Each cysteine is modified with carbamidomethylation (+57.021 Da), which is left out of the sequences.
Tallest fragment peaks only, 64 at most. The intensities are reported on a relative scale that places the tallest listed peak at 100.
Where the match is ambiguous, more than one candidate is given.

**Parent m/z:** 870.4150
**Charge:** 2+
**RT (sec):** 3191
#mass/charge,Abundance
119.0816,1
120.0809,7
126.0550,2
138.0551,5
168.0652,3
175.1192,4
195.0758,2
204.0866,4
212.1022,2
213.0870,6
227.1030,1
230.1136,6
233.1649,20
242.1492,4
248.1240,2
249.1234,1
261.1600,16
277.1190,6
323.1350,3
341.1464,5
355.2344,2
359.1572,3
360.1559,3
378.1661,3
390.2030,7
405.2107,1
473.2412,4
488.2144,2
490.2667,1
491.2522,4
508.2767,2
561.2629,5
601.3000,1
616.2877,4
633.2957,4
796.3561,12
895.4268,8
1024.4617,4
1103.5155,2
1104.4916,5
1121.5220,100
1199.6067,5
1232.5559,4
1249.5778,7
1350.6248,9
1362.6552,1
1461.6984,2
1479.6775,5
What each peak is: 120.0809 [imm F], 175.1192 [y1], 212.1022 [int. TQ-H2O], 227.1030 [int. PE], 230.1136 [int. TQ], 233.1649 [a2], 249.1234 [int. FE-CO], 261.1600 [b2], 277.1190 [int. FE], 341.1464 [int. ETQ-H2O], 359.1572 [int. ETQ], 360.1559 [int. FET-H2O], 378.1661 [int. FET], 390.2030 [b3], 405.2107 [y3], 473.2412 [b4-H2O], 491.2522 [b4], 561.2629 [y9++], 601.3000 [b5-H2O], 616.2877 [y10-H2O++], 633.2957 [y5], 796.3561 [y6], 895.4268 [y7], 1024.4617 [y8], 1103.5155 [y9-H2O], 1104.4916 [y9-NH3], 1121.5220 [y9], 1232.5559 [y10-NH3], 1249.5778 [y10], 1350.6248 [y11], 1479.6775 [y12]
Proposed sequence: LFETQPEVYNNTER (confidence 99%)
Precursor mass error: -0.4 ppm
Bond coverage: 10 of 13
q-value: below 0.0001
Observed mass: 1738.815 Da
Stretches of unproven order: L1-F2, T12-E13

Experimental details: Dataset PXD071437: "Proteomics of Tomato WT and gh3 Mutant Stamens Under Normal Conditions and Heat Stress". The material is from Solanum lycopersicum. Recorded for this sample: strain: Micro-Tom; material: stamens from 10 mm floral buds. The enzyme used for digestion was trypsin. The instrument used was Q Exactive.